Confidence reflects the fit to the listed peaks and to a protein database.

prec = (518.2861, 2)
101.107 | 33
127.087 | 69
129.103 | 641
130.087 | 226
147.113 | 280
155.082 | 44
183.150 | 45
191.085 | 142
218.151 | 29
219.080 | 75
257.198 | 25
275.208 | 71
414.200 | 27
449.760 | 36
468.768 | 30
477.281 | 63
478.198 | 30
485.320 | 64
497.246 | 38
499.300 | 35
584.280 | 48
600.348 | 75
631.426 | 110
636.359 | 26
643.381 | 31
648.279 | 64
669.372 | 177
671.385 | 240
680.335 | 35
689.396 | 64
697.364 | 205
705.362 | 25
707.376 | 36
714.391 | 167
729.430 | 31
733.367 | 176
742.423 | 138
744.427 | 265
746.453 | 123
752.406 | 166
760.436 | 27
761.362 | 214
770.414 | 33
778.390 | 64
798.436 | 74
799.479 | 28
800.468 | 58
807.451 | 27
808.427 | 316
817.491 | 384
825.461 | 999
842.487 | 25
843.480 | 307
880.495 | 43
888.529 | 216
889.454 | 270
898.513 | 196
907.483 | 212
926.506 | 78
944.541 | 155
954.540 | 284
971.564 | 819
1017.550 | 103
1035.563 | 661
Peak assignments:
y1: 147.11
y2: 275.21
y5: 631.43
y6: 746.45
y7: 817.49
y8: 888.53
b2: 219.08
b6: 648.28
b7: 761.36
b8: 889.45
y1-H2O: 129.10
y1-NH3: 130.09
y2-H2O: 257.20
y6-NH3: 729.43
y7-H2O: 799.48
y7-NH3: 800.47
b2-CH4SO: 155.08
b5-CH4SO: 497.25
b6-CH4SO: 584.28
b7-CH4SO: 697.36
b8-CH4SO: 825.46
a2: 191.09
a7: 733.37
precursor: 1035.56
int(RSLK): 485.32
Imm-K: 101.11
Hits: {"M[Oxidation]AADRSLKK": "99%"}
Elemental formula: C42H78N14O14S; Calculated mass: 1034.5543 Da; Backbone bonds with an ion: 7 of 8; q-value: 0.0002; From protein: Testis-specific Y-encoded-like protein 1 (TSPYL1, Q9H0U9); Organism: Homo sapiens

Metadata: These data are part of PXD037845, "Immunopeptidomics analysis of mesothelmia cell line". The biological source of the sample is Homo sapiens. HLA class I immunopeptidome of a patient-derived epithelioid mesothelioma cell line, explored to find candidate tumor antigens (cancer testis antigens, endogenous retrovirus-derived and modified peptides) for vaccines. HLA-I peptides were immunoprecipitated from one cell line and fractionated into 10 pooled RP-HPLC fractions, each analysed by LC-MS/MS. The spectra come from peptides that were not subjected to protease digestion. Spectra were acquired on Orbitrap Fusion.